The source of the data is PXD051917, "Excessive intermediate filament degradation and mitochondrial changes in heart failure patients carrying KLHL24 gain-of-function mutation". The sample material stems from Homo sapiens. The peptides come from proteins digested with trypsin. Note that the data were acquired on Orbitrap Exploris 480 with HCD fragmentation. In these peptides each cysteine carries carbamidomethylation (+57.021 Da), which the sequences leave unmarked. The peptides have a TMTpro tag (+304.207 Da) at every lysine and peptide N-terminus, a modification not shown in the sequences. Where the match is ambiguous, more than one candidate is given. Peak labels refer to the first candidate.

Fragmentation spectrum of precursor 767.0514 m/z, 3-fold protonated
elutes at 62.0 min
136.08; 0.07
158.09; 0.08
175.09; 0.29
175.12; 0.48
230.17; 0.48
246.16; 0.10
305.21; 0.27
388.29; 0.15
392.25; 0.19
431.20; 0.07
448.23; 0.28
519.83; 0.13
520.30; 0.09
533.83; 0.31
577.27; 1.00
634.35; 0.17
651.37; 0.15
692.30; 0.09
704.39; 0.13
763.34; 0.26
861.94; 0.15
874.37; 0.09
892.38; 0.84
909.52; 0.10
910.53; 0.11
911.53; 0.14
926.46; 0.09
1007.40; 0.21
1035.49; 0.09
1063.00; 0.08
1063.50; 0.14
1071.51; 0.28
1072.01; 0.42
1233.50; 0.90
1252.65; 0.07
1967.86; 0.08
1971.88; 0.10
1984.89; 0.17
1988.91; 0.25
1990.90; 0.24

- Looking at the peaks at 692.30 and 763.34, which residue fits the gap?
  The residue mass of alanine (A) is 71.04, which matches the gap of 71.04.

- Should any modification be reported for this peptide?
  Yes: oxidation on W12.

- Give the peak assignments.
  y1 (175.12); y2 (246.16); y3 (448.23); y4 (577.27); y5 (692.30); y6 (763.34); y7 (892.38); y8 (1007.40); y10 (1233.50); b1 (392.25); b2 (520.30); b3 (634.35); b4²⁺ (533.83); b7²⁺ (704.39); b10²⁺ (861.94); b11²⁺ (926.46); y1-NH3 (158.09); y3-NH3 (431.20); y7-H2O (874.37); whole tag (305.21)

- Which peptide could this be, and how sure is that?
  1. SQNKPEDEADEW[Oxidation]AR (prob. 90%)